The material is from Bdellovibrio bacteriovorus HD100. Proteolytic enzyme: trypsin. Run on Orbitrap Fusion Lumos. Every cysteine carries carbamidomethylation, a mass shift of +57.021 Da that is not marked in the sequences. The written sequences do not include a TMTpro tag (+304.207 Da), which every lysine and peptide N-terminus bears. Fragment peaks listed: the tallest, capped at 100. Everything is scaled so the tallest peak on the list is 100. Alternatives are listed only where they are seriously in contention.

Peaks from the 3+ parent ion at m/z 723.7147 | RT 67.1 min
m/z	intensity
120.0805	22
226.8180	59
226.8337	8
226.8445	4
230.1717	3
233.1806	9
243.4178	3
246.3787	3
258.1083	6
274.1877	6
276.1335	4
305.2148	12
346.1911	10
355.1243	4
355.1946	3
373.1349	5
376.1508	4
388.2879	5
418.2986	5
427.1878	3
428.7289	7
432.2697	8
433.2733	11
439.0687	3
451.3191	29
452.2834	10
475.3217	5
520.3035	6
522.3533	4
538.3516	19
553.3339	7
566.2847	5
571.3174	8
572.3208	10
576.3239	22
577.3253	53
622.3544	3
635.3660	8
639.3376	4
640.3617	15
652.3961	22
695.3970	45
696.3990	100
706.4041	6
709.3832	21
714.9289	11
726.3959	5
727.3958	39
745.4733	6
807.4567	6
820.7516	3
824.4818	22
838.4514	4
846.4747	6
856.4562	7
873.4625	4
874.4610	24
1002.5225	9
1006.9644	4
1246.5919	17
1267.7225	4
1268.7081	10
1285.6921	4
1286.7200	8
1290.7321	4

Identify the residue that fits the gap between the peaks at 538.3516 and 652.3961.
The match is asparagine (N): gap 114.0445, residue mass 114.0429.

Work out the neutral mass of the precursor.
Multiplying (m/z − 1.00728) by 3 gives a neutral mass of 2168.122 Da.

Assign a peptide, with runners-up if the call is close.
FTSSFQEDVTANSK
How sure: 0.99
Close rivals: none

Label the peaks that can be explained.
y1 (451.3191) | y2 (538.3516) | y3 (652.3961) | y5 (824.4818) | b1 (452.2834) | b2 (553.3339) | b3 (640.3617) | b4 (727.3958) | b5 (874.4610) | b6 (1002.5225) | b8 (1246.5919) | y3-NH3 (635.3660) | y4-NH3 (706.4041) | y5-NH3 (807.4567) | y9-H2O++ (639.3376) | b3-H2O (622.3544) | b4-H2O (709.3832) | b5-H2O (856.4562) | a5 (846.4747) | int QED-H2O (355.1243) | int QED (373.1349) | Imm-F (120.0805) | intact tag (305.2148)

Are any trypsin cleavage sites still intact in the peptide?
It has none.

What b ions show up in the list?
b1, b2, b3, b4, b5, b6 and b8.